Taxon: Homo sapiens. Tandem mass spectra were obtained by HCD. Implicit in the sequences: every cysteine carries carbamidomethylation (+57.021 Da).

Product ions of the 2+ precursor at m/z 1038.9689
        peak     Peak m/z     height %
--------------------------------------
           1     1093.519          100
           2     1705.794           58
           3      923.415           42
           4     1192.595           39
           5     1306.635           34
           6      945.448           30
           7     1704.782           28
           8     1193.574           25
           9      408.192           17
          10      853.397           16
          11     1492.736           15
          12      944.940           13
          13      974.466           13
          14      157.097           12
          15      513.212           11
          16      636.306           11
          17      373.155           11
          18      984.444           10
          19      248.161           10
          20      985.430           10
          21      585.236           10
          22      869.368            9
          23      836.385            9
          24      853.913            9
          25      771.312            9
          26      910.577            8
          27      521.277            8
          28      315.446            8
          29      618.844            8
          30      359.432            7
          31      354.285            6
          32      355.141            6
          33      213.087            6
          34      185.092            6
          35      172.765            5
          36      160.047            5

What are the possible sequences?
MGPSPDWNVGLSAEDLCTK (confidence 0.99)

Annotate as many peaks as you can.
y2 248.161, y3 408.192, y4 521.277, y5 636.306, y7 836.385, y8 923.415, y10 1093.519, y11 1192.595, y12 1306.635, y13 1492.736, y15 1704.782, y17^2+ 944.940, b4 373.155, b6 585.236, b7 771.312, b9 984.444, b4-H2O 355.141, int(VG) 157.097, int(PS) 185.092, int(PD) 213.087, int(PDWN) 513.212

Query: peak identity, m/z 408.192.
The ion observed at m/z 408.192 is y3. It represents the last 3 residues (CTK), charge 1+.

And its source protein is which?
Spondin-1 (SPON1, Q9HCB6), residues 320 to 338.

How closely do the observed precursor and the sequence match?
Calculated m/z 1038.9719 implies an error of -2.9 ppm.